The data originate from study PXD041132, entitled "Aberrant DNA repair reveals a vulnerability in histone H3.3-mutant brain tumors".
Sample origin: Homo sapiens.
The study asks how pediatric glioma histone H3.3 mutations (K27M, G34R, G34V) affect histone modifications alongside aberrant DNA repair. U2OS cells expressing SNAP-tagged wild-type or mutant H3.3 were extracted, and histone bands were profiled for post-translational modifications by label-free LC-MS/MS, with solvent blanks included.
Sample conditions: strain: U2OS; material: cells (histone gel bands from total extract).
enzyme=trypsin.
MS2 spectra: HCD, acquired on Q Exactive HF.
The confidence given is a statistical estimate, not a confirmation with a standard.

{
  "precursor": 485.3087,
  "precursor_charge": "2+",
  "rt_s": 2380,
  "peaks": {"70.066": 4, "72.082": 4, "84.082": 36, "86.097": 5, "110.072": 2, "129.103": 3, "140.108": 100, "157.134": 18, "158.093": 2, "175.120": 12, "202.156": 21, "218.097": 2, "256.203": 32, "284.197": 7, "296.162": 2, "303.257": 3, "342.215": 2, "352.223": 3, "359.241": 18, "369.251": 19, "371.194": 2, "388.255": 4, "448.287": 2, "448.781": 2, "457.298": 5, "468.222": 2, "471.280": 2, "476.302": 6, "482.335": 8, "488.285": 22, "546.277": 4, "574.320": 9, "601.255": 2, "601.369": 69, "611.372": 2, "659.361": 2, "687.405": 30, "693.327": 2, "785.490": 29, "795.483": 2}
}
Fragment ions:
| m/z | ion |
|---|---|
| 175.120 | y1 |
| 359.241 | y3 |
| 488.285 | y4 |
| 601.369 | y5 |
| 785.490 | y6 |
| 369.251 | b2 |
| 482.335 | b3 |
| 611.372 | b4 |
| 158.093 | y1-17 |
| 342.215 | y3-17 |
| 352.223 | b2-17 |
| 157.134 | a1 |
| 476.302 | parent-18^2 |
| 86.097 | imm(L/I) |
Assignment: K[Propionyl]K[Propionyl]LEALR [high, 85%]
Modifications: propionylation on K1 and propionylation on K2
Error: +1.0 ppm
Matched intensity: 43%
Backbone bonds with an ion: 5 of 6
Protein: Sterile alpha motif domain-containing protein 9-like (SAMD9L, Q8IVG5)
Taxon: Homo sapiens
Precursor neutral mass: 968.603 Da
Stretches of unproven order: A5-L6